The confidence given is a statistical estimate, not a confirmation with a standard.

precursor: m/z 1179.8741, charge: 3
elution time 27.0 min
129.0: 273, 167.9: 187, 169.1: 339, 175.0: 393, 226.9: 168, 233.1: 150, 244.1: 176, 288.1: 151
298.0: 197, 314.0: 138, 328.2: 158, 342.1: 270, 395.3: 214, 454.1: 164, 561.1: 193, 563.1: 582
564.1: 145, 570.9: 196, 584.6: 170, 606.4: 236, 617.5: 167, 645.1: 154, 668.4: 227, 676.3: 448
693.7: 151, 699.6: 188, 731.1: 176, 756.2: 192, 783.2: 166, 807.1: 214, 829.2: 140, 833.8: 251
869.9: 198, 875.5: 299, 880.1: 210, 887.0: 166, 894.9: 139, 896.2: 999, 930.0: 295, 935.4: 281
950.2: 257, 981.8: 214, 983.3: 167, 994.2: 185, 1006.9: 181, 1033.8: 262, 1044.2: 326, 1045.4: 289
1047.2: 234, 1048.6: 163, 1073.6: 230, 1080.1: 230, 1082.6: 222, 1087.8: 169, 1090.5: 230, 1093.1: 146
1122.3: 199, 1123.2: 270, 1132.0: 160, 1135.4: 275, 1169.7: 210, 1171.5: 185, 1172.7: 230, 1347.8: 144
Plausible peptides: {"LIDKPTPQQN(deam)GQEPAEPEDGGDVWQMIC(cam)NNR": "65%", "LIDKPTPQQNGQEPAEPEDGGDVWQMIC(cam)NNR with an M+1 precursor": "15%", "LIDKPTPQQNGQ(deam)EPAEPEDGGDVWQMIC(cam)NNR": "5%", "anything else": "15%"}
Source protein: ubiquitinyl hydrolase 1 (Usp10, Q9W0L7)
Protein positions: 1248-1278
Observed mass: 3536.600 Da
Peak annotations, assuming the first: 175.0 [y1], 342.1 [b3], 563.1 [y4], 564.1 [y4 M+1], 668.4 [b6 or y10 2+], 676.3 [y5], 875.5 [b8-H2O], 887.0 [y15-H2O 2+], 896.2 [y15 2+], 935.4 [y7], 1044.2 [y18 2+], 1073.6 [b20 2+], 1093.1 [b21-H2O 2+]

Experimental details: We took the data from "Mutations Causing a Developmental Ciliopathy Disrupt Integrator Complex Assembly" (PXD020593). The study covers Drosophila melanogaster and Homo sapiens. Recorded for this sample: strain: S2. Cleaved with trypsin. Acquired on Orbitrap Fusion. The fragment scans are low resolution (about ±0.5 m/z).